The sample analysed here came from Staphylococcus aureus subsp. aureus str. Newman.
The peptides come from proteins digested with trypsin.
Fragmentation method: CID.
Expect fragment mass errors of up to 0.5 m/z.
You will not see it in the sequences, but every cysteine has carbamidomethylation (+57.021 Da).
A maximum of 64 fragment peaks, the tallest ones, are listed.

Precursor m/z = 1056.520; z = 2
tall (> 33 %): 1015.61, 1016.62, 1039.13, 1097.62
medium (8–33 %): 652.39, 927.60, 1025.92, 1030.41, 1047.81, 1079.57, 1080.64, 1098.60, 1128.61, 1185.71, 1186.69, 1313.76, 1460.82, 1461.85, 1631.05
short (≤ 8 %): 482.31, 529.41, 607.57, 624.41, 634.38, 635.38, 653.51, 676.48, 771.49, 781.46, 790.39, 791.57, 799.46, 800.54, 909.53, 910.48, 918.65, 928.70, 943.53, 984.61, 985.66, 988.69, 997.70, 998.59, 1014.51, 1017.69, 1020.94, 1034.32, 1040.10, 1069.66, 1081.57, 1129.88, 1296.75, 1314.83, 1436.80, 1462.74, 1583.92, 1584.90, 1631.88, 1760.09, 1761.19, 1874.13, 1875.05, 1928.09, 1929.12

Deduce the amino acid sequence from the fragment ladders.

Precursor neutral mass is 2111.025 Da (m/z 1056.520, charge state 2+).

y series, read from the C-terminus, starting from water plus a proton (19.018):
y ion 529.41: +510.39 = an unread stretch
y ion 676.48: +147.07 = F
y ion 790.39: +113.91 = N
y ion 918.65: +128.26 = K/Q
y ion 1015.61: +96.96 = P
y ion 1128.61: +113.00 = L/I
y ion 1185.71: +57.10 = G
y ion 1313.76: +128.05 = K/Q
y ion 1460.82: +147.06 = F
y ion 1631.05: +170.23 = a gap that fits A + V, or G + L/I (order open)
y ion 1760.09: +129.04 = E
y ion 1874.13: +114.04 = N
Last y ion to MH+: 237.90 = a gap that fits H + T (order open)

The b series goes from the N-terminus, and its starting value is a proton (1.007):
b ion 482.31: +481.30 = an unread stretch
b ion 652.39: +170.08 = a gap that fits A + V, or G + L/I (order open)
b ion 799.46: +147.07 = F
b ion 927.60: +128.14 = K/Q
b ion 984.61: +57.01 = G
b ion 1097.62: +113.01 = L/I
b ion 1436.80: +339.18 = an unread stretch
b ion 1583.92: +147.12 = F
b ion 1928.09: +344.17 = an unread stretch
From the final b ion to the full peptide (MH+, water subtracted): 165.93 = an unread stretch

These steps get as far as (237.90 Da)NE(170.08 Da)F(K/Q)GLP(K/Q)NF(344.17 Da)(165.93 Da), leaving the gaps open. Mass does not tell L from I, so L stands for either.

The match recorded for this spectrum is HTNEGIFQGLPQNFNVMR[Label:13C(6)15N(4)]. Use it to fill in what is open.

HT weighs 238.107, for the gap of 237.90.
GI weighs 170.106, for the gap of 170.08.
NVM weighs 344.152, for the gap of 344.17.
R[Label:13C(6)15N(4)] weighs 166.109, for the gap of 165.93.
The peptide's calculated mass is 2111.025 Da.

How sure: 0.99
What each peak is:
y4 529.41
y5 676.48
y6 790.39
y7 918.65
y8 1015.61
y9 1128.61
y10 1185.71
y11 1313.76
y12 1460.82
y14 1631.05
y15 1760.09
y16 1874.13
b4 482.31
b6 652.39
b7 799.46
b8 927.60
b9 984.61
b10 1097.62
b13 1436.80
b14 1583.92
b17 1928.09
y8-NH3 998.59
y11-NH3 1296.75
b6-H2O 634.38
b6-NH3 635.38
b7-H2O 781.46
b8-H2O 909.53
b8-NH3 910.48
b10-H2O 1079.57
a6 624.41
a7 771.49
a10 1069.66
parent-H2O++ 1047.81
b6 isotope 653.51
y6 isotope 791.57
b7 isotope 800.54
b8 isotope 928.70
b9 isotope 985.66
y8 isotope 1016.62
b10 isotope 1098.60
y10 isotope 1186.69
y11 isotope 1314.83
y12 isotope 1461.85
b14 isotope 1584.90
y14 isotope 1631.88
y15 isotope 1761.19
y16 isotope 1875.05
b17 isotope 1929.12